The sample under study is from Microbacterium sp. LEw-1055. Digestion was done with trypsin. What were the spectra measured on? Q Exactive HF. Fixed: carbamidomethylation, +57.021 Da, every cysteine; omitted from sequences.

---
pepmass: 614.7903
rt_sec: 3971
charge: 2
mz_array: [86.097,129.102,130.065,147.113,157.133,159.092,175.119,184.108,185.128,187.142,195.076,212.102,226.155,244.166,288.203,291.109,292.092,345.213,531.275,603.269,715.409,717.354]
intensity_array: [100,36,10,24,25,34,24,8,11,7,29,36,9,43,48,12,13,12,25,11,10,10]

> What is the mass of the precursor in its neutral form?
1227.566 Da [(m/z − 1.00728) × 2].

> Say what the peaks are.
y_1 = 147.113 | y_2 = 244.166 | y_3 = 345.213 | y_5 = 531.275 | y_6 = 717.354 | b_2 = 212.102 | y_1-18 = 129.102 | y_2-18 = 226.155 | b_2-17 = 195.076 | a_2 = 184.108 | W immonium = 159.092

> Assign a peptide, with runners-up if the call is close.
1) NPNWWGETPK: 0.99

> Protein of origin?
Solute-binding protein family 5 domain-containing protein (DC432_10055, A0A2T7WGE3, Microbacterium testaceum), residues 245 to 254.

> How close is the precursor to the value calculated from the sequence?
That is an error of -1.0 ppm, since the calculated m/z is 614.7909.